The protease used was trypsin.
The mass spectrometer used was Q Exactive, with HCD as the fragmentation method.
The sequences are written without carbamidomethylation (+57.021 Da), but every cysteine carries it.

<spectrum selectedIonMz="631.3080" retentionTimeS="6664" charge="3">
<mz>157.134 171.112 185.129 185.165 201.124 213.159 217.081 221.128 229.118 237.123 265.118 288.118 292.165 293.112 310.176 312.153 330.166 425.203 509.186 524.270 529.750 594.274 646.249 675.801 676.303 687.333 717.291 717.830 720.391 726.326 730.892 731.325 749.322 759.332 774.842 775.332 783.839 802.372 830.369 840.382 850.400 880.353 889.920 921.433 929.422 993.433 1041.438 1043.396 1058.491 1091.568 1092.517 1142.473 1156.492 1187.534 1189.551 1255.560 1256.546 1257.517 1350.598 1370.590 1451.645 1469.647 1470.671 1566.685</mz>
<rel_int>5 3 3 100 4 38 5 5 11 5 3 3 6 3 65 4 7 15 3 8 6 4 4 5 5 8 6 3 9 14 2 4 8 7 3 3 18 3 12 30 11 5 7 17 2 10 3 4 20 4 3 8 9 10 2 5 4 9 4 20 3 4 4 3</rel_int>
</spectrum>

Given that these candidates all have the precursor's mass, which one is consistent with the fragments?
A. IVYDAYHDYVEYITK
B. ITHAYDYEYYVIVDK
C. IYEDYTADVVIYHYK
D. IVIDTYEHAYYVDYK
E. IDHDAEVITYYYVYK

Result: D, IVIDTYEHAYYVDYK. A count of matched b and y ions gives 3 for A, 3 for B, 2 for C, 19 for D and 3 for E.

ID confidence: 0.99
Annotation:
m/z 310.176: y2
m/z 425.203: y3
m/z 524.270: y4
m/z 687.333: y5
m/z 850.400: y6
m/z 921.433: y7
m/z 1058.491: y8
m/z 529.750: y8^2+
m/z 1187.534: y9
m/z 594.274: y9^2+
m/z 1350.598: y10
m/z 675.801: y10^2+
m/z 1451.645: y11
m/z 726.326: y11^2+
m/z 1566.685: y12
m/z 783.839: y12^2+
m/z 840.382: y13^2+
m/z 889.920: y14^2+
m/z 213.159: b2
m/z 292.165: y2-H2O
m/z 774.842: y12-H2O^2+
m/z 775.332: y12-NH3^2+
m/z 185.165: a2
m/z 201.124: internal-ID-CO
m/z 217.081: internal-DT
m/z 229.118: internal-ID
m/z 237.123: internal-TY-CO
m/z 265.118: internal-TY
m/z 293.112: internal-YE
m/z 312.153: internal-IDT-H2O
m/z 330.166: internal-IDT
m/z 509.186: internal-DTYE
m/z 676.303: y10^2+ 13C